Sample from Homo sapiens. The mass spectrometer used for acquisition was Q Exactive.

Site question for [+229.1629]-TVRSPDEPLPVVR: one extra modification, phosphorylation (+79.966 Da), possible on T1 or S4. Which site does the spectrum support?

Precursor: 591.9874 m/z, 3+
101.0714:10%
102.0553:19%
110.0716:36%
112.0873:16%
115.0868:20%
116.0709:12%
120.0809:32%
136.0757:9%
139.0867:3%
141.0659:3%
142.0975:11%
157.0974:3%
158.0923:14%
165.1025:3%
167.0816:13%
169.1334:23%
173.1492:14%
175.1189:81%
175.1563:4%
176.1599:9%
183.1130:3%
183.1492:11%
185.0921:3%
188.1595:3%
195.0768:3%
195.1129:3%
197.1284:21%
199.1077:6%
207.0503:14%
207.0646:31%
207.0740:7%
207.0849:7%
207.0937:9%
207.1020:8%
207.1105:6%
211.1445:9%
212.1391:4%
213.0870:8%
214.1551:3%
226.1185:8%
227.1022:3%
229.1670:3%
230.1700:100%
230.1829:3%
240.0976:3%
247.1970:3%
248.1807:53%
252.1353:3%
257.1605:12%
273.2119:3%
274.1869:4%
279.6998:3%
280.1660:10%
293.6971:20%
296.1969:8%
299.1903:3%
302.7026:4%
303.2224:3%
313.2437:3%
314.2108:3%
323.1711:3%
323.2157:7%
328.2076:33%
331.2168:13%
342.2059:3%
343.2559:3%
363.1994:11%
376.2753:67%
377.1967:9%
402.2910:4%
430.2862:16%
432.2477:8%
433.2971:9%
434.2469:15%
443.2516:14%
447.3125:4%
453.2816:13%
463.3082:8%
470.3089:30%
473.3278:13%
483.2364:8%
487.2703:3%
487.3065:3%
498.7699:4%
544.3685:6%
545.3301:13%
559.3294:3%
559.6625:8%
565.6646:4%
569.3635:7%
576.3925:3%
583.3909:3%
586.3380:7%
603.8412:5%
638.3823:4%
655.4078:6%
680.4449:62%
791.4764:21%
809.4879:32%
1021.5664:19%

[+229.1629]-TVRS[+79.9663]PDEPLPVVR, with S4 as the site. Fits S4, not T1: b3++ at 293.6971, b1 at 331.2168 and b2 at 430.2862.

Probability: 99%
Assignments: {"102.0553": "imm. E", "112.0873": "imm. R-NH3", "158.0923": "y1-NH3", "175.1189": "y1", "230.1700": "tag ion", "257.1605": "y2-NH3", "274.1869": "y2", "293.6971": "b3++", "296.1969": "internal PVV", "303.2224": "a1", "328.2076": "b4-H3PO4++", "331.2168": "b1", "377.1967": "b4++", "402.2910": "a2", "430.2862": "b2", "434.2469": "b6-H3PO4++", "453.2816": "y4-NH3", "470.3089": "y4", "483.2364": "b6++", "498.7699": "b7-H3PO4++", "559.3294": "p-H3PO4+++", "569.3635": "b3-NH3", "583.3909": "y5", "603.8412": "b9-H3PO4++", "655.4078": "b4-H3PO4", "680.4449": "y6", "791.4764": "y7-H2O", "809.4879": "y7", "1021.5664": "y9"}